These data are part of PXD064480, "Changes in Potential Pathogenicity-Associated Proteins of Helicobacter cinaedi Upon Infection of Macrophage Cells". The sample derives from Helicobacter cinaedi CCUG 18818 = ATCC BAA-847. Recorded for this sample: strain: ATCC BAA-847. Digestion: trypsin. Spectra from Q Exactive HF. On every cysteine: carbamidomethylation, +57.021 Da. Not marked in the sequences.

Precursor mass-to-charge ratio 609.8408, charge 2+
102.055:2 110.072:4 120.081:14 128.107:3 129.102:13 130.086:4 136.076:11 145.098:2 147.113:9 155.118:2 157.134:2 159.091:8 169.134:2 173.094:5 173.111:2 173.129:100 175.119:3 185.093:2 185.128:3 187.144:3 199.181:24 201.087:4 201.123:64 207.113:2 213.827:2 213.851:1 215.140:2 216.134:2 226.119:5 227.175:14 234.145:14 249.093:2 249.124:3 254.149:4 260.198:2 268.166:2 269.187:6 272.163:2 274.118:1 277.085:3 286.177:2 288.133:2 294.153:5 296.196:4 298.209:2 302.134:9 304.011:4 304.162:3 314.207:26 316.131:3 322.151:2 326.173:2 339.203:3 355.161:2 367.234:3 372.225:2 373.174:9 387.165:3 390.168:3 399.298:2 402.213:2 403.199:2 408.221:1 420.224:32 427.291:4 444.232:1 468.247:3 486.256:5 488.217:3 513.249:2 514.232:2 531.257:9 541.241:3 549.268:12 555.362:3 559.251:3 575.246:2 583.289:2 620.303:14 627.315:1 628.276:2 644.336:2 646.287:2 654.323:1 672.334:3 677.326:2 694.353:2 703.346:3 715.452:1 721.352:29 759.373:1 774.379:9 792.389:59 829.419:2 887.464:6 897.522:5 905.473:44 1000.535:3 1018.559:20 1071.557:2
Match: SIILATAEWSK
Assignment confidence: almost certain, 99%
Mods: none
Molecular formula: C56H91N13O17
Monoisotopic mass: 1217.6656 Da
Explained intensity: 78%
Backbone bonds with an ion: 9 of 10
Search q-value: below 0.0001
Source protein: Threonine synthase (thrC, A0AAI8MLT5)
Precursor neutral mass: 1217.667 Da
Order taken from the database: S1-I2
Assigned peaks:
ion	m/z
a(2)	173.129
b(2)	201.123
y(7)	792.389
y(8)	905.473
y(3)	420.224
y(6)	721.352
b(3)	314.207
int(II-CO)	199.181
y(9)	1018.559
y(2)	234.145
int(II)	227.175
y(5)	620.303
y(1)-H2O	129.102
y(4)	549.268
y(4)-H2O	531.257
y(7)-H2O	774.379
int(ATAE)	373.174
y(1)	147.113
int(TAE)	302.134
Imm-W	159.091
y(8)-H2O	887.464
int(AT)	173.094
y(1)-NH3	130.086
b(4)	427.291
b(3)-H2O	296.196
int(AE)	201.087
int(LA)	185.128
int(TAEW)	488.217
int(AEW)	387.165
int(EW)	316.131
y(6)-H2O	703.346
int(LAT-H2O)	268.166
y(2)-H2O	216.134
int(LAT)	286.177
y(3)-H2O	402.213
y(3)-NH3	403.199
Imm-E	102.055
int(LA-CO)	157.134
int(EW-CO)	288.133
int(AT-CO)	145.098
a(4)	399.298
int(WS)	274.118
y(8)-H2O++	444.232